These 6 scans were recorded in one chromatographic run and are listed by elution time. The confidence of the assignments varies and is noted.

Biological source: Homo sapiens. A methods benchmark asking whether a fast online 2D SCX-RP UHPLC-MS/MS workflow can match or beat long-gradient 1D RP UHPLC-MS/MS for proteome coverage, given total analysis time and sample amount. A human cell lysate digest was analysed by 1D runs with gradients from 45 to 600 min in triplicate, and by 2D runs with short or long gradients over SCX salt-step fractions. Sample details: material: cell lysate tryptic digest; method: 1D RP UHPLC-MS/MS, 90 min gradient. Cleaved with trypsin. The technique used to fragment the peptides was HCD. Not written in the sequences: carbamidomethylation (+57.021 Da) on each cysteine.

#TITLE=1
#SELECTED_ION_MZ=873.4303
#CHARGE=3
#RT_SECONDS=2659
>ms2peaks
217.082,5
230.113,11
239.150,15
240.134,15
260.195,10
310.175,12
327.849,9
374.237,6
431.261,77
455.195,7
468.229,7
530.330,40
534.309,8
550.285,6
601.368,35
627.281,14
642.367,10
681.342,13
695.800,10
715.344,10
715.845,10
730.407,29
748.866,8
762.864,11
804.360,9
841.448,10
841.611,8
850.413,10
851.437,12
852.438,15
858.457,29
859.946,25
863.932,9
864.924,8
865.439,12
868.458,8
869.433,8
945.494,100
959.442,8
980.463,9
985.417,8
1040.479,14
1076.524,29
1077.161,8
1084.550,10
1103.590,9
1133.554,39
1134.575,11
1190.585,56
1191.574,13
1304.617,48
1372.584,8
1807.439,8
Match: QKPMNVGLSETQNGGMSQEAVGNIK isolated at M+1 (confidence 0.90)
Monoisotopic mass: 2616.2636 Da
Identified fragments: y2 260.20; y3 374.24; y4 431.26; y5 530.33; y6 601.37; y7 730.41; y8 858.46; y9 945.49; y10 1076.52; y11 1133.55; y12 1190.59; y13 1304.62; b8 868.46; b10 1084.55; y8-NH3 841.45; b2-H2O 239.15; b2-NH3 240.13; b4-NH3 468.23; b6-NH3 681.34; b8-NH3 851.44; b15-NH3++ 762.86; SE internal 217.08; TQ internal 230.11; b8-NH3 isotope 852.44

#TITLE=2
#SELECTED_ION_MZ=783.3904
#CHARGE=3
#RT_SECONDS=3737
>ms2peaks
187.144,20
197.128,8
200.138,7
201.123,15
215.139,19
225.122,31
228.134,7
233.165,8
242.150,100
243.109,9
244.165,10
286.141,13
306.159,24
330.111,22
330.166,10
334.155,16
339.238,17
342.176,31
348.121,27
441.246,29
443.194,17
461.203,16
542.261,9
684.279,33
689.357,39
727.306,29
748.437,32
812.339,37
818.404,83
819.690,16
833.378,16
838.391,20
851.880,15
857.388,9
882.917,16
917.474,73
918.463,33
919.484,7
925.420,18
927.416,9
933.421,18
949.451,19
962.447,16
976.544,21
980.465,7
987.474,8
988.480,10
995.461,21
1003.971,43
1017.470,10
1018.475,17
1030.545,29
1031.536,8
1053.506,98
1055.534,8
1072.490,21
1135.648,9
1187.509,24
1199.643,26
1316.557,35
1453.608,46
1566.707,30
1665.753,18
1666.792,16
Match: LQVNQVVIHEDFIQSCFDR isolated at M+1 (confidence 0.90)
Monoisotopic mass: 2346.1427 Da
Identified fragments: y5 684.28; y6 812.34; y7 925.42; y8 1072.49; y9 1187.51; y10 1316.56; y11 1453.61; y11++ 727.31; y12 1566.71; y13 1665.75; y13++ 833.38; y14++ 882.92; y16++ 1003.97; y17++ 1053.51; b2 242.15; y16-NH3++ 995.46; b2-NH3 225.12; QV-CO internal 200.14; QV internal 228.13; NQ internal 243.11; QVN internal 342.18; VNQV internal 441.25

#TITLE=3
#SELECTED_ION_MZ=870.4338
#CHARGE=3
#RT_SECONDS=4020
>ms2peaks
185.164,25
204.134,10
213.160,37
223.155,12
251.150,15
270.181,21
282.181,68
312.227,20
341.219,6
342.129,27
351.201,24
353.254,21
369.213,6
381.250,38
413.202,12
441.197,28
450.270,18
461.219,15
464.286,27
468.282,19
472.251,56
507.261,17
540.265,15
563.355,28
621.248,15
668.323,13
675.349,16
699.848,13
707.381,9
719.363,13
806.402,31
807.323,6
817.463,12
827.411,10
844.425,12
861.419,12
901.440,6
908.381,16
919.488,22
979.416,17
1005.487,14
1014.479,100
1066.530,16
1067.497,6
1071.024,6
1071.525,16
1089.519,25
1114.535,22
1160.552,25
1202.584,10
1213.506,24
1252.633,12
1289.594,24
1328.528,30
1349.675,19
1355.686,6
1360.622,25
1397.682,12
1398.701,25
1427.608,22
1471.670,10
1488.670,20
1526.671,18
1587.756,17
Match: PALVSIPEDVVQAEAGGMHTVCLSK isolated at M+1 (confidence 0.90)
Monoisotopic mass: 2607.3037 Da
Identified fragments: y4 507.26; y6 707.38; y7 844.43; y10 1089.52; y11 1160.55; y12 1289.59; y13 1360.62; y14 1488.67; y15 1587.76; y17++ 901.44; y19++ 1014.48; y20++ 1071.02; y21++ 1114.54; b3 282.18; b4 381.25; b5 468.28; y7-NH3 827.41; y14-NH3 1471.67; y19-H2O++ 1005.49; b5-H2O 450.27; b6-H2O 563.36; a4 353.25; LV-CO internal 185.16; LV internal 213.16; PED internal 342.13; PEDV internal 441.20; PEDVV internal 540.27; PEDVVQ internal 668.32; y20++ isotope 1071.53

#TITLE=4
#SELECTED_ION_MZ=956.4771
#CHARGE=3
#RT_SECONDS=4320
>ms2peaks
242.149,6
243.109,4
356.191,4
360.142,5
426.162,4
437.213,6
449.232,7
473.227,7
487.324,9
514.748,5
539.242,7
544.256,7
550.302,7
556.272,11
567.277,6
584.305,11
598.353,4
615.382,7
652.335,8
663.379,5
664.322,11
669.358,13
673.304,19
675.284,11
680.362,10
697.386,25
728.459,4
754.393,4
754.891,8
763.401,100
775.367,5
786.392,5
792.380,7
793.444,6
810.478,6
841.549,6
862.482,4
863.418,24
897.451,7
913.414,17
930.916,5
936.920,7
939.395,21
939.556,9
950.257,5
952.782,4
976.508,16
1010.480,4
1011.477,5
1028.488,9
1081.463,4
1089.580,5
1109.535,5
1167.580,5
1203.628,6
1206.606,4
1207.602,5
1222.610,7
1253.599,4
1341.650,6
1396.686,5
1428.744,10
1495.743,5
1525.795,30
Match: IQENALPMMLAEPPQNLIAQSQSGTGK isolated at M+1 (confidence 0.90)
Monoisotopic mass: 2865.4365 Da
Identified fragments: y5 449.23; y7 664.32; y8 792.38; y9 863.42; y10 976.51; y11 1089.58; y12 1203.63; y14 1428.74; y15 1525.80; y15++ 763.40; b2 242.15; b5 556.27; b6 669.36; b8 897.45; b9 1028.49; b12 1341.65; y8-NH3 775.37; y15-H2O++ 754.39; y15-NH3++ 754.89; b5-NH3 539.24; b6-NH3 652.34; b9-H2O 1010.48; b9-NH3 1011.48; QN internal 243.11; QNL internal 356.19; PMM internal 360.14; PPQN internal 437.21; LPMM internal 473.23; PPQNLI internal 663.38; PMMLAE internal 673.30

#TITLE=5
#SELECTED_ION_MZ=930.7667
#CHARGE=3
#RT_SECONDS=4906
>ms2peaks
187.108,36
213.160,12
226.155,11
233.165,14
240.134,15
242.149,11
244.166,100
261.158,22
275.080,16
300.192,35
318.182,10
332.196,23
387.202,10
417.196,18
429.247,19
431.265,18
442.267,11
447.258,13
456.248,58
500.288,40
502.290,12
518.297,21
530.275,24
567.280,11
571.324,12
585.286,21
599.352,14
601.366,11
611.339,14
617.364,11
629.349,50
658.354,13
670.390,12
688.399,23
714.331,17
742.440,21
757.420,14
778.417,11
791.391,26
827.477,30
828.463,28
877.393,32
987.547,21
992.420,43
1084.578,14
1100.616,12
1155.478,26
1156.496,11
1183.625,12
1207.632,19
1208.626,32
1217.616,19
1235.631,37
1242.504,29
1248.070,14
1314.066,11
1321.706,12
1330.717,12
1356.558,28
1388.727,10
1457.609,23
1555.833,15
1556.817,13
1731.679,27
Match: SVLFAVASALVNCTNSYDYEEPDPK isolated at M+1 (confidence 0.70); SVLFAVASALVN[+0.9840]CTNSYDYEEPDPK (confidence 0.20)
Identified fragments (best match): y2 244.17; y4 456.25; y5 585.29; y6 714.33; y7 877.39; y8 992.42; y9 1155.48; y10 1242.50; y11 1356.56; y12 1457.61; y14 1731.68; b2 187.11; b3 300.19; b4 447.26; b5 518.30; b6 617.36; b7 688.40; y2-H2O 226.16; y5-H2O 567.28; b4-H2O 429.25; b5-H2O 500.29; b6-H2O 599.35; b7-H2O 670.39; b8-H2O 757.42; b9-H2O 828.46; VL internal 213.16; LF-CO internal 233.17; AVA internal 242.15; LF internal 261.16; NC internal 275.08; FAV internal 318.18; LFA internal 332.20; VLFA internal 431.27

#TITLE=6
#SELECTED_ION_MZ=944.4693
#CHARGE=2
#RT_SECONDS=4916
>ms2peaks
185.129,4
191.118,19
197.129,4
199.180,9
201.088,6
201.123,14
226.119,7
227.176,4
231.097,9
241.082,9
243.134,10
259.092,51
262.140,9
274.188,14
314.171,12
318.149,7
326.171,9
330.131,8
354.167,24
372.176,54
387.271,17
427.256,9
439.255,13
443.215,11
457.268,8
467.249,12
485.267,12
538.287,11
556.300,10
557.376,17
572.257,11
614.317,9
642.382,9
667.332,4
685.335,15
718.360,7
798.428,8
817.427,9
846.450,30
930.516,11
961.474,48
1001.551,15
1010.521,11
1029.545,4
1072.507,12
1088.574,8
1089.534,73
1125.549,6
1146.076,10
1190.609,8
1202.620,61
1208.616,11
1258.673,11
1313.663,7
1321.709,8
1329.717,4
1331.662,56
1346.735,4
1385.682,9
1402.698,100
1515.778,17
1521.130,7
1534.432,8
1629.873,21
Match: EELIAELQDCEGLIVR isolated at M+1 (confidence 0.90)
Monoisotopic mass: 1885.9455 Da
Identified fragments: y2 274.19; y3 387.27; y5 557.38; y7 846.45; y8 961.47; y9 1089.53; y10 1202.62; y11 1331.66; y12 1402.70; y13 1515.78; b2 259.09; b3 372.18; b5 556.30; b6 685.34; b7 798.43; y9-NH3 1072.51; y11-H2O 1313.66; y12-NH3 1385.68; b2-H2O 241.08; b3-H2O 354.17; b4-H2O 467.25; b5-H2O 538.29; b6-H2O 667.33; a2 231.10; IA internal 185.13; LI-CO internal 199.18; AE internal 201.09; LI internal 227.18; EL internal 243.13; IAE internal 314.17; ELIA internal 427.26